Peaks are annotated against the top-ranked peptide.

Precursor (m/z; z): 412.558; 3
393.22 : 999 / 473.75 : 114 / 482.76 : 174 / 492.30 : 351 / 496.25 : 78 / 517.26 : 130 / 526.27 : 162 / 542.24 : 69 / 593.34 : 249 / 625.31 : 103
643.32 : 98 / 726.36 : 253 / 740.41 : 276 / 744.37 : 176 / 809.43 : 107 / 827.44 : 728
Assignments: {"y3": 393.22, "y5": 593.34, "y6": 740.41, "y7": 827.44, "y8^2": 482.76, "y9^2": 526.27, "b5": 496.25, "b6": 643.32, "b7": 744.37, "y7-H2O": 809.43, "y8-H2O^2": 473.75, "y9-H2O^2": 517.26, "b6-H2O": 625.31, "b7-H2O": 726.36}
Leading candidate: ALSHSFTVFAR (99%)
Matched intensity: 90%
Backbone bonds with an ion: 7 of 10
Precursor neutral mass: 1234.652 Da
Order taken from the database: A1-L2, F9-R11

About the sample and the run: The analysed material came from Arabidopsis thaliana. The sample: strain: Col-0; time: 2.5 weeks growth; medium: soil, 16 hour photoperiod. Proteins were cut into peptides with trypsin. Spectra were acquired on Q Exactive.